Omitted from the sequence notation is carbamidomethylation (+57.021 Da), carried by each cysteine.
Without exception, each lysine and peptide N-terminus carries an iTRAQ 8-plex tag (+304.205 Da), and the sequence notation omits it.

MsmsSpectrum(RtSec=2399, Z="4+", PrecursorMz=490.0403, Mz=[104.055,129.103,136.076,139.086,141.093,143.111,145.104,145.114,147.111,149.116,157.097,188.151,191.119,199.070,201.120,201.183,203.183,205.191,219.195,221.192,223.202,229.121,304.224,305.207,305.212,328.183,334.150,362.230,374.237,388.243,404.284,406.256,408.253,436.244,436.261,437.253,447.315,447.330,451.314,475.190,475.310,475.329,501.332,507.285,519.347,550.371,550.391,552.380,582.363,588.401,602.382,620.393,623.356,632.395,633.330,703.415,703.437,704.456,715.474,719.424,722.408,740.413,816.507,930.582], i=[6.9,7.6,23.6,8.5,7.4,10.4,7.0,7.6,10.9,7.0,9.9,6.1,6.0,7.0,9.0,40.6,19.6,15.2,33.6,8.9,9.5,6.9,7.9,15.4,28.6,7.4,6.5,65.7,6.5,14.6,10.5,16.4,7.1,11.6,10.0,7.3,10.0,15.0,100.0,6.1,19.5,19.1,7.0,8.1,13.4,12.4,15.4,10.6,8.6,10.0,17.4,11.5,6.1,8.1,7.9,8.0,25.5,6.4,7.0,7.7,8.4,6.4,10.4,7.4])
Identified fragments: 136.076 is Imm-Y, 305.212 is tag ion, 362.230 is b1, 447.330 is a2, 451.314 is y1, 475.310 is b2, 550.391 is y2, 588.401 is b3, 703.437 is b4, 816.507 is b5
Suggested sequence: GILDLNTYNVVK 99%
Modifications: only the fixed ones
Error: -9.4 ppm
Explained intensity: 36%
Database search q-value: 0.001
Source protein: Phosphoinositide phospholipase C (PLCG2, A0ABI7WHM1)
Taxon: Felis catus

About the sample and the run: Sample origin: Felis catus. Experimental condition: time: 7 days post-infection. Proteolytic enzyme: trypsin. Acquired on TripleTOF 5600.